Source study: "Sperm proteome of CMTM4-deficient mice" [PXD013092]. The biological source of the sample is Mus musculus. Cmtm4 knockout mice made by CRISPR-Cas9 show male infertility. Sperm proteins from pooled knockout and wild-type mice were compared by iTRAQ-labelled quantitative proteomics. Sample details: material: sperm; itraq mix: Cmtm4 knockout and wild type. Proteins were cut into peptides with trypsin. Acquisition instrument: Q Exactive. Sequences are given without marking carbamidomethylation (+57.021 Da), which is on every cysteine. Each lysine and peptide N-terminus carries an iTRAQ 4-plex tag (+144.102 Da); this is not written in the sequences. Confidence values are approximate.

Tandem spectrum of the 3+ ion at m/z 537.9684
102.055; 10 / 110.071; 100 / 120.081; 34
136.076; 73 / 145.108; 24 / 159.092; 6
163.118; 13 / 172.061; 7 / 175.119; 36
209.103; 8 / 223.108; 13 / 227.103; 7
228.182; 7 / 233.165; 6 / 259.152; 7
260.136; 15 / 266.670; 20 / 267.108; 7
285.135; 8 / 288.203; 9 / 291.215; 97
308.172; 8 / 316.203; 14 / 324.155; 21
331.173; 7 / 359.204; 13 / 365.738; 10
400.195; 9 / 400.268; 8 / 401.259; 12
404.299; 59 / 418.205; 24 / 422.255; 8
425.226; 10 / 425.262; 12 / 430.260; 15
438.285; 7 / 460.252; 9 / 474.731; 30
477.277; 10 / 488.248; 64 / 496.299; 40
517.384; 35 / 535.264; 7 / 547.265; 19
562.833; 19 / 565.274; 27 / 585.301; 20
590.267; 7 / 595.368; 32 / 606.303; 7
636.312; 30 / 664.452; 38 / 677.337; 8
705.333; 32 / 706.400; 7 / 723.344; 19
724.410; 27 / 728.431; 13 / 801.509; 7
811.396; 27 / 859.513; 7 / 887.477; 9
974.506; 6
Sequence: DVEPPEHFILK
Probability correct: 99%
Chemical formula: C70[13C]6H118N16[15N]2O20
Calculated mass: 1610.8912 Da
Matched intensity: 50%
Source protein: Arginase-2, mitochondrial (Arg2, O08691)
Location: 200-210
Organism: Mus musculus
Precursor neutral mass: 1610.883 Da
Order not shown by the fragments: P5-E6
Peak labels:
102.055,imm. E
110.071,imm. H
120.081,imm. F
145.108,cleaved tag
227.103,int. EP
260.136,b1
267.108,int. EH
285.135,int. HF
291.215,y1
324.155,int. EPP
359.204,b2
401.259,y5++
404.299,y2
460.252,a3
474.731,b7++
488.248,b3
517.384,y3
562.833,y8++
585.301,b4
664.452,y4
801.509,y5
811.396,b6